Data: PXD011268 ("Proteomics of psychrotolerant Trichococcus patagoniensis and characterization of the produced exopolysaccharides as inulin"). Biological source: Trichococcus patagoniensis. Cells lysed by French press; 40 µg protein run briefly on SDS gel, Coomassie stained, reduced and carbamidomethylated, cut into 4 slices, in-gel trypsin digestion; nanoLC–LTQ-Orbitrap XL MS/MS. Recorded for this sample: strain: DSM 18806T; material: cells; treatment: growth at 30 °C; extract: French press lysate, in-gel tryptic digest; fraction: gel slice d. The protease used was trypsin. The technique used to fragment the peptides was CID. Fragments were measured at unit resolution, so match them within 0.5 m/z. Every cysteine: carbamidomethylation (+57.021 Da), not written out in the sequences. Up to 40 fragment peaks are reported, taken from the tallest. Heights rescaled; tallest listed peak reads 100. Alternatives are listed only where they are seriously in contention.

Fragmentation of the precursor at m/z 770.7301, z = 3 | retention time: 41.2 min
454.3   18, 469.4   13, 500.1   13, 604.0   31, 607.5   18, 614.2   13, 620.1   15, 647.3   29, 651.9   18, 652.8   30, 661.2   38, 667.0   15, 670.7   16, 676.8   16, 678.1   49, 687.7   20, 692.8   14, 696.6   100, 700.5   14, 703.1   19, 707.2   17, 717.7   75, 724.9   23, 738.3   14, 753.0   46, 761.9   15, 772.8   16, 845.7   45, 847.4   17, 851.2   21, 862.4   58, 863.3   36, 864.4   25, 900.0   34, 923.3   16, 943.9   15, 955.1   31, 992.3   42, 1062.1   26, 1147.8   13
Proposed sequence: ASPAPPVGPALGQAQVNIMGFCK
Assignment confidence: 90%
Modifications: only the fixed ones; Precursor error: +1.0 ppm; Bonds covered: 4 of 22; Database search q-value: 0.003; Species: Trichococcus patagoniensis; Precursor neutral mass: 2309.168 Da; Residues the ladder does not order: A1-A4, P6-L11, G12-G20, F21-K23
Fragment matches:
y3 454.3
y12^2 676.8
y18^2 943.9
y19^2 992.3
y6-NH3 738.3
y16^2 or b10 845.7